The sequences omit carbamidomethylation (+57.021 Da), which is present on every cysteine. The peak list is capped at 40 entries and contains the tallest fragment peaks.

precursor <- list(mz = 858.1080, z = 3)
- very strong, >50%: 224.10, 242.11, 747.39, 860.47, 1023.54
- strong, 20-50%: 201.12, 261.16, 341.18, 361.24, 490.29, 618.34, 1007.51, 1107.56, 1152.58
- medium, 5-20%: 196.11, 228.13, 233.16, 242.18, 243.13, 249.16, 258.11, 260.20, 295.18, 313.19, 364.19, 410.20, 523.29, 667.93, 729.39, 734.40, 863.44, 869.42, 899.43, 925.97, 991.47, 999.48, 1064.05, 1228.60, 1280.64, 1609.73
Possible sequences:
1. GTTVSLYLKEEAQEYLEQETLK - 0.99
Explained intensity: 71%
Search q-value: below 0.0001
Measured neutral mass: 2571.302 Da
Stretches of unproven order: G1-V4, E10-A12, L21-K22
Assignments: 747.39 [y6], 242.11 [b3-H2O], 1023.54 [y8], 860.47 [y7], 1152.58 [y9], 341.18 [b4-H2O], 618.34 [y5], 361.24 [y3], 490.29 [y4], 201.12 [TV internal], 1107.56 [y18++], 1007.51 [y16++], 1609.73 [y13], 260.20 [y2], 729.39 [y6-H2O], 1064.05 [y17++], 364.19 [SLY internal], 243.13 [LE internal], 925.97 [y15++], 258.11 [QE internal], 1280.64 [y10], 869.42 [y14++], 242.18 [y2-H2O]

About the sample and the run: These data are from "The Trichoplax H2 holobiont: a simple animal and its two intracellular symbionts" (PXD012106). The sample derives from Trichoplax sp. H2. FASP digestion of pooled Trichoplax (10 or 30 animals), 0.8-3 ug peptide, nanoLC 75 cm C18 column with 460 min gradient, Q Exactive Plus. Sample conditions: material: whole animals. Protein cleavage by trypsin. Peptide fragmentation: HCD.